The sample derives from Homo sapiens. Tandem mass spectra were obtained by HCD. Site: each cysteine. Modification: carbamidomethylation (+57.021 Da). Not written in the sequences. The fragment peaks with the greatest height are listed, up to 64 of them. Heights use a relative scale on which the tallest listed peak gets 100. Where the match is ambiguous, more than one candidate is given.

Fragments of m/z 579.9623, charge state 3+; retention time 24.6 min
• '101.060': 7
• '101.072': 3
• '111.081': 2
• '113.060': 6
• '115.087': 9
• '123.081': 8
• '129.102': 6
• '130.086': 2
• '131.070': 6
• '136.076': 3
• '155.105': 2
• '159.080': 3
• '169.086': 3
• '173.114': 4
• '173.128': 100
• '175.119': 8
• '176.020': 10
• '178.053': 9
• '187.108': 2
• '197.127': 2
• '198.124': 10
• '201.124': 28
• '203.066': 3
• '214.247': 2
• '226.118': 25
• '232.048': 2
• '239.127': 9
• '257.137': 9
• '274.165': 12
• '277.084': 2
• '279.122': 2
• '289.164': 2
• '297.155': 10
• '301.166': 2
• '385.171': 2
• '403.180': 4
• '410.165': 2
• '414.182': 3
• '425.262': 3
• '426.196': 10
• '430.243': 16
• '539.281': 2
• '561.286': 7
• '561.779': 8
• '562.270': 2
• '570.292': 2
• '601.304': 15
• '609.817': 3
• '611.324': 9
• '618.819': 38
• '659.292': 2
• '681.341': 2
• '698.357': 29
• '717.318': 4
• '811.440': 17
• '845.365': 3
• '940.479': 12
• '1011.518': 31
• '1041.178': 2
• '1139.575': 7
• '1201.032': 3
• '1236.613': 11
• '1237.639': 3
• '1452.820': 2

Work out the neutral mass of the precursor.
The value is 1736.865 Da, the product of (m/z − 1.00728) and 3.

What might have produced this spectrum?
SLSDVPQAEISGEHLR
Chance of being right: 0.99

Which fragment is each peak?
101.072: immonium Q | 173.128: a2 | 175.119: y1 | 197.127: int(VP) | 198.124: int(PQ-CO) | 201.124: b2 | 203.066: int(SD) | 226.118: int(PQ) | 297.155: int(PQA) | 385.171: b4-H2O | 403.180: b4 | 425.262: y3 | 426.196: int(PQAE) | 539.281: int(PQAEI) | 561.286: y10-H2O++ | 561.779: y10-NH3++ | 570.292: y10++ | 609.817: y11-H2O++ | 611.324: y5 | 618.819: y11++ | 698.357: y6 | 811.440: y7 | 940.479: y8 | 1011.518: y9 | 1139.575: y10

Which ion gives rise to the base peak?
m/z 173.128 is a2: the first 2 residues (SL), charge 1+, minus CO.

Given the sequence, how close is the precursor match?
The theoretical value, m/z 579.9637, yields a relative error of -2.4 ppm.